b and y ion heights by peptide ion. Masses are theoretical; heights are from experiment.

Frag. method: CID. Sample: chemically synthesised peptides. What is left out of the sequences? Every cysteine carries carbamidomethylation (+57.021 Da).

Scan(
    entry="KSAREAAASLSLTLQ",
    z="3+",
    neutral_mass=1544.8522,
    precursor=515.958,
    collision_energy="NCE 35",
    mz=[147.076, 216.134, 222.140, 260.160, 287.171, 322.180, 361.208, 393.217, 436.733, 443.272, 474.292, 493.275, 536.791, 561.324, 572.315, 593.333, 643.857, 665.870, 674.408, 700.399, 709.386, 714.389, 761.440, 785.426, 832.477, 903.515, 974.552, 985.543, 1072.575, 1185.659, 1286.706],
    intensity=[4, 1, 1, 7, 1, 1, 2, 1, 1, 1, 1, 4, 2, 1, 1, 8, 27, 1, 1, 100, 2, 1, 1, 1, 1, 1, 1, 1, 1, 1, 1],
    ion=["y(1)", "b(2)", "b(4)^2+", "y(2)", "b(3)", "b(6)^2+", "y(3)", "b(8)^2+", "b(9)^2+", "b(4)", "y(4)", "b(10)^2+", "b(11)^2+", "y(5)", "b(5)", "b(12)^2+", "b(13)^2+", "y(13)^2+", "y(6)", "b(14)^2+", "y(14)^2+", "b(7)", "y(7)", "b(8)", "y(8)", "y(9)", "y(10)", "b(10)", "b(11)", "b(12)", "b(13)"]
)

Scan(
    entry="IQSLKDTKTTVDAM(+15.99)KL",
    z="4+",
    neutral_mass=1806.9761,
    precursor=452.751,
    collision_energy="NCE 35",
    mz=[132.102, 204.120, 239.638, 242.150, 260.197, 285.684, 297.152, 305.515, 329.182, 339.198, 343.198, 346.686, 372.880, 375.206, 405.903, 407.232, 413.548, 444.245, 456.246, 467.924, 478.269, 493.941, 508.293, 511.781, 516.936, 522.952, 558.817, 559.634, 562.305, 570.361, 593.296, 608.351, 619.818, 665.864, 683.866, 685.388, 692.365, 701.383, 740.408, 783.924, 786.436, 793.412, 894.460, 914.531, 1015.578, 1123.603, 1238.630],
    intensity=[1, 1, 3, 13, 4, 3, 13, 1, 3, 2, 3, 3, 3, 2, 17, 12, 2, 78, 1, 4, 17, 3, 3, 4, 17, 100, 8, 67, 13, 3, 49, 11, 13, 7, 1, 3, 3, 4, 1, 1, 1, 1, 1, 1, 1, 1, 1],
    ion=["y(1)", "y(3)^2+", "y(4)^2+", "b(2)", "y(2)", "b(5)^2+", "y(5)^2+", "b(8)^3+", "b(3)", "b(9)^3+", "b(6)^2+", "y(6)^2+", "b(10)^3+", "y(10)^3+", "b(11)^3+", "y(3)", "y(11)^3+", "b(12)^3+", "y(12)^3+", "b(13)^3+", "y(4)", "y(13)^3+", "b(9)^2+", "y(9)^2+", "b(14)^3+", "y(14)^3+", "b(10)^2+", "b(15)^3+", "y(10)^2+", "b(5)", "y(5)", "b(11)^2+", "y(11)^2+", "b(12)^2+", "y(12)^2+", "b(6)", "y(6)", "b(13)^2+", "y(13)^2+", "y(14)^2+", "b(7)", "y(7)", "y(8)", "b(8)", "b(9)", "y(10)", "y(11)"]
)

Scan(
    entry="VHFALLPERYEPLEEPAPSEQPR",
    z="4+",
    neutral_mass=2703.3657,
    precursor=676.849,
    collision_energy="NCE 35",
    mz=[200.619, 228.124, 237.135, 265.140, 272.172, 341.208, 357.182, 384.203, 389.734, 392.701, 400.230, 409.561, 441.227, 452.575, 454.255, 455.240, 484.926, 505.749, 529.273, 532.306, 568.324, 570.270, 599.964, 613.838, 616.305, 642.978, 664.679, 681.408, 713.023, 713.358, 726.885, 739.860, 750.718, 769.055, 774.397, 778.461, 783.427, 784.395, 811.741, 821.391, 844.092, 847.949, 881.448, 899.442, 907.504, 912.470, 960.996, 996.515, 1010.490, 1012.490, 1063.605, 1125.574, 1139.533, 1217.108, 1226.668, 1355.711, 1565.848, 1694.890],
    intensity=[1, 1, 1, 1, 2, 1, 36, 1, 1, 1, 2, 1, 31, 1, 1, 1, 1, 5, 4, 1, 2, 1, 1, 1, 8, 1, 6, 2, 1, 59, 3, 1, 1, 1, 1, 1, 20, 9, 2, 1, 1, 36, 16, 1, 1, 100, 1, 45, 1, 1, 1, 1, 1, 1, 1, 2, 1, 1],
    ion=["y(3)^2+", "b(4)^2+", "b(2)", "y(4)^2+", "y(2)", "b(6)^2+", "y(6)^2+", "b(3)", "b(7)^2+", "y(7)^2+", "y(3)", "b(10)^3+", "y(8)^2+", "b(11)^3+", "b(8)^2+", "b(4)", "b(12)^3+", "y(9)^2+", "y(4)", "b(9)^2+", "b(5)", "y(10)^2+", "y(15)^3+", "b(10)^2+", "y(5)", "y(16)^3+", "b(17)^3+", "b(6)", "y(18)^3+", "y(6)", "b(12)^2+", "y(13)^2+", "y(19)^3+", "b(20)^3+", "y(20)^3+", "b(7)", "b(13)^2+", "y(7)", "b(21)^3+", "y(14)^2+", "b(22)^3+", "b(14)^2+", "y(8)", "y(15)^2+", "b(8)", "b(15)^2+", "b(16)^2+", "b(17)^2+", "y(9)", "y(17)^2+", "b(9)", "y(19)^2+", "y(10)", "b(21)^2+", "b(10)", "b(11)", "b(13)", "b(14)"]
)

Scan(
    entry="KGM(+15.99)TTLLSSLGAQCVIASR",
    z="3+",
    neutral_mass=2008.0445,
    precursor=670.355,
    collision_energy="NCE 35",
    mz=[262.151, 268.131, 273.174, 333.159, 333.188, 353.189, 381.215, 417.219, 434.207, 446.272, 452.737, 468.247, 481.248, 524.789, 535.254, 537.790, 545.341, 553.300, 581.306, 588.818, 624.822, 648.339, 681.364, 705.371, 732.863, 737.906, 761.423, 782.397, 788.430, 833.430, 838.939, 838.954, 848.455, 874.458, 904.467, 912.471, 917.974, 935.487, 940.982, 961.488, 1048.571, 1074.572, 1105.592, 1161.604, 1176.629, 1248.636, 1304.688, 1563.787, 1575.852],
    intensity=[25, 2, 3, 45, 45, 5, 6, 15, 4, 34, 11, 12, 11, 21, 20, 11, 31, 30, 13, 33, 26, 100, 15, 46, 35, 18, 28, 36, 13, 26, 51, 51, 20, 82, 30, 13, 52, 22, 32, 43, 12, 2, 3, 1, 5, 1, 1, 1, 1],
    ion=["y(2)", "b(5)^2+", "y(5)^2+", "b(3)", "y(3)", "y(6)^2+", "b(7)^2+", "y(7)^2+", "b(4)", "y(4)", "y(8)^2+", "b(9)^2+", "y(9)^2+", "b(10)^2+", "b(5)", "y(10)^2+", "y(5)", "b(11)^2+", "y(11)^2+", "b(12)^2+", "y(12)^2+", "b(6)", "y(13)^2+", "y(6)", "b(14)^2+", "y(14)^2+", "b(7)", "b(15)^2+", "y(15)^2+", "y(7)", "b(16)^2+", "y(16)^2+", "b(8)", "b(17)^2+", "y(8)", "y(17)^2+", "b(18)^2+", "b(9)", "y(18)^2+", "y(9)", "b(10)", "y(10)", "b(11)", "y(11)", "b(12)", "y(12)", "b(13)", "b(15)", "y(15)"]
)

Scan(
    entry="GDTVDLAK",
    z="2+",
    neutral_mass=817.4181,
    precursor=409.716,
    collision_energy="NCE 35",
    mz=[147.113, 173.056, 218.150, 274.103, 323.692, 331.234, 373.172, 381.206, 446.261, 488.199, 545.329, 601.283, 646.377, 672.320],
    intensity=[8, 29, 7, 19, 27, 5, 13, 9, 100, 5, 39, 7, 99, 16],
    ion=["y(1)", "b(2)", "y(2)", "b(3)", "y(6)^2+", "y(3)", "b(4)", "y(7)^2+", "y(4)", "b(5)", "y(5)", "b(6)", "y(6)", "b(7)"]
)

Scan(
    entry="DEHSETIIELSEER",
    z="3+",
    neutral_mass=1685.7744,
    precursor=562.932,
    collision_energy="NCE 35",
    mz=[175.119, 217.106, 235.088, 245.077, 260.622, 304.162, 317.164, 381.685, 382.136, 406.675, 433.204, 438.227, 463.217, 469.168, 494.769, 520.236, 527.738, 545.293, 584.280, 598.210, 609.814, 627.796, 633.320, 653.330, 699.258, 721.860, 756.839, 762.363, 786.381, 812.342, 875.447, 925.426, 988.531, 1054.469, 1167.553, 1254.585],
    intensity=[11, 2, 2, 4, 2, 14, 10, 10, 6, 10, 44, 30, 45, 6, 87, 99, 63, 42, 100, 7, 5, 40, 73, 4, 11, 19, 19, 35, 4, 30, 8, 16, 1, 19, 1, 1],
    ion=["y(1)", "y(3)^2+", "b(4)^2+", "b(2)", "y(4)^2+", "y(2)", "y(5)^2+", "y(6)^2+", "b(3)", "b(7)^2+", "y(3)", "y(7)^2+", "b(8)^2+", "b(4)", "y(8)^2+", "y(4)", "b(9)^2+", "y(9)^2+", "b(10)^2+", "b(5)", "y(10)^2+", "b(11)^2+", "y(5)", "y(11)^2+", "b(6)", "y(12)^2+", "b(13)^2+", "y(6)", "y(13)^2+", "b(7)", "y(7)", "b(8)", "y(8)", "b(9)", "b(10)", "b(11)"]
)

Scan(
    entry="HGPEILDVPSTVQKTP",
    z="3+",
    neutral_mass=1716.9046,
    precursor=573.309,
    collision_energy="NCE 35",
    mz=[173.110, 195.088, 211.095, 217.118, 237.140, 267.637, 286.674, 292.140, 324.179, 337.198, 345.213, 380.714, 381.693, 421.183, 429.240, 431.227, 473.272, 478.774, 479.753, 523.269, 534.267, 536.288, 573.793, 592.830, 623.327, 647.351, 649.372, 673.388, 687.357, 713.893, 751.404, 760.420, 762.378, 762.419, 801.928, 857.473, 861.446, 956.541, 958.499, 1045.531, 1071.568, 1146.579, 1184.652, 1245.647, 1373.706],
    intensity=[1, 1, 1, 2, 1, 1, 1, 1, 1, 1, 2, 1, 2, 1, 10, 19, 2, 2, 1, 2, 3, 1, 1, 1, 2, 2, 1, 1, 6, 1, 17, 1, 13, 13, 100, 5, 18, 1, 1, 1, 1, 1, 1, 1, 1],
    ion=["y(3)^2+", "b(2)", "b(4)^2+", "y(2)", "y(4)^2+", "b(5)^2+", "y(5)^2+", "b(3)", "b(6)^2+", "y(6)^2+", "y(3)", "y(7)^2+", "b(7)^2+", "b(4)", "y(8)^2+", "b(8)^2+", "y(4)", "y(9)^2+", "b(9)^2+", "b(10)^2+", "b(5)", "y(10)^2+", "b(11)^2+", "y(11)^2+", "b(12)^2+", "b(6)", "y(12)^2+", "y(6)", "b(13)^2+", "y(13)^2+", "b(14)^2+", "y(7)", "b(7)", "y(14)^2+", "b(15)^2+", "y(8)", "b(8)", "y(9)", "b(9)", "b(10)", "y(10)", "b(11)", "y(11)", "b(12)", "b(13)"]
)

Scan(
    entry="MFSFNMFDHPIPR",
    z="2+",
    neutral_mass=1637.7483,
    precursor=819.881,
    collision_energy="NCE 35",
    mz=[272.172, 279.116, 366.148, 385.256, 441.235, 482.309, 506.755, 513.217, 563.777, 579.231, 619.367, 627.260, 637.311, 680.827, 684.299, 732.826, 734.394, 754.361, 758.300, 881.463, 905.368, 1012.503, 1020.395, 1126.546, 1157.454, 1254.507, 1273.615, 1360.647, 1367.591, 1464.644, 1507.715],
    intensity=[17, 4, 4, 4, 1, 67, 2, 2, 12, 1, 100, 5, 21, 61, 3, 2, 22, 21, 9, 36, 4, 25, 14, 27, 45, 4, 7, 16, 29, 3, 1],
    ion=["y(2)", "b(2)", "b(3)", "y(3)", "y(7)^2+", "y(4)", "y(8)^2+", "b(4)", "y(9)^2+", "b(9)^2+", "y(5)", "b(5)", "y(10)^2+", "y(11)^2+", "b(11)^2+", "b(12)^2+", "y(6)", "y(12)^2+", "b(6)", "y(7)", "b(7)", "y(8)", "b(8)", "y(9)", "b(9)", "b(10)", "y(10)", "y(11)", "b(11)", "b(12)", "y(12)"]
)

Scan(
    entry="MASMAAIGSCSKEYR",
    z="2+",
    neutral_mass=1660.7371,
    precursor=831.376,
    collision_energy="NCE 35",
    mz=[290.117, 338.182, 421.157, 465.211, 467.225, 492.194, 550.264, 563.232, 585.782, 595.320, 598.267, 621.301, 662.788, 676.316, 682.352, 686.821, 730.337, 733.337, 744.320, 765.856, 820.369, 842.383, 929.415, 980.400, 986.436, 1067.432, 1099.520, 1170.557, 1195.527, 1241.594, 1324.569, 1372.635, 1459.667, 1487.633],
    intensity=[3, 17, 1, 1, 5, 3, 3, 8, 3, 3, 1, 5, 1, 5, 6, 3, 18, 2, 2, 5, 1, 6, 18, 1, 100, 1, 38, 24, 3, 13, 16, 2, 1, 3],
    ion=["b(3)", "y(2)", "b(4)", "y(7)^2+", "y(3)", "b(5)", "y(9)^2+", "b(6)", "y(10)^2+", "y(4)", "b(12)^2+", "y(11)^2+", "b(13)^2+", "b(7)", "y(5)", "y(12)^2+", "y(13)^2+", "b(8)", "b(14)^2+", "y(14)^2+", "b(9)", "y(6)", "y(7)", "b(10)", "y(8)", "b(11)", "y(9)", "y(10)", "b(12)", "y(11)", "b(13)", "y(12)", "y(13)", "b(14)"]
)

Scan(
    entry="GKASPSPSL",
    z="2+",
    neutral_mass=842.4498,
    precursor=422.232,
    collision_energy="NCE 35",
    mz=[132.102, 186.124, 219.134, 221.126, 257.161, 313.169, 316.187, 344.193, 356.685, 393.721, 403.219, 441.246, 500.271, 528.278, 587.304, 625.330, 658.341, 712.362],
    intensity=[10, 19, 7, 1, 8, 7, 100, 94, 15, 3, 17, 13, 98, 96, 21, 7, 23, 49],
    ion=["y(1)", "b(2)", "y(2)", "b(5)^2+", "b(3)", "b(7)^2+", "y(3)", "b(4)", "b(8)^2+", "y(8)^2+", "y(4)", "b(5)", "y(5)", "b(6)", "y(6)", "b(7)", "y(7)", "b(8)"]
)

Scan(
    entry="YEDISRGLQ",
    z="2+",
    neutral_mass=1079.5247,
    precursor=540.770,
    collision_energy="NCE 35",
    mz=[237.145, 260.160, 293.113, 317.182, 337.203, 382.682, 408.140, 411.193, 459.238, 467.735, 473.283, 521.224, 560.315, 608.256, 673.399, 764.357, 788.426, 821.379, 917.469, 934.463],
    intensity=[1, 7, 49, 4, 1, 3, 26, 5, 12, 76, 18, 17, 41, 3, 15, 16, 86, 10, 5, 100],
    ion=["y(4)^2+", "y(2)", "b(2)", "y(3)", "y(6)^2+", "b(6)^2+", "b(3)", "b(7)^2+", "y(8)^2+", "b(8)^2+", "y(4)", "b(4)", "y(5)", "b(5)", "y(6)", "b(6)", "y(7)", "b(7)", "y(8)", "b(8)"]
)

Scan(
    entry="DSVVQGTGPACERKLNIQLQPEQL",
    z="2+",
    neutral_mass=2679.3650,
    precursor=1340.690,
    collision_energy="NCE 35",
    mz=[389.203, 401.203, 486.256, 529.262, 586.283, 614.314, 679.312, 687.331, 727.398, 740.436, 743.359, 744.352, 799.901, 841.405, 855.457, 856.923, 884.972, 912.442, 913.465, 920.491, 968.541, 969.017, 977.494, 997.528, 1034.036, 1048.052, 1072.473, 1076.563, 1082.584, 1098.066, 1140.592, 1146.592, 1190.126, 1195.668, 1201.515, 1211.113, 1239.660, 1275.142, 1323.763, 1357.616, 1479.864, 1485.711, 1598.796, 1608.907, 1712.839, 1768.937, 1825.922, 1839.974, 1937.027, 1953.981, 1994.049],
    intensity=[1, 2, 44, 2, 1, 12, 1, 2, 6, 1, 1, 3, 3, 1, 10, 6, 2, 8, 6, 3, 13, 13, 13, 19, 11, 7, 4, 40, 11, 100, 15, 4, 24, 3, 7, 19, 9, 48, 22, 10, 38, 19, 30, 8, 19, 10, 42, 5, 15, 21, 12],
    ion=["y(3)", "b(4)", "y(4)", "b(5)", "b(6)", "y(5)", "b(13)^2+", "b(7)", "y(6)", "y(12)^2+", "b(14)^2+", "b(8)", "b(15)^2+", "b(9)", "y(7)", "b(16)^2+", "y(14)^2+", "b(10)", "b(17)^2+", "y(15)^2+", "y(8)", "y(16)^2+", "b(18)^2+", "y(17)^2+", "b(19)^2+", "y(18)^2+", "b(11)", "y(19)^2+", "y(9)", "b(20)^2+", "y(20)^2+", "b(21)^2+", "y(21)^2+", "y(10)", "b(12)", "b(22)^2+", "y(22)^2+", "b(23)^2+", "y(11)", "b(13)", "y(12)", "b(14)", "b(15)", "y(13)", "b(16)", "y(14)", "b(17)", "y(15)", "y(16)", "b(18)", "y(17)"]
)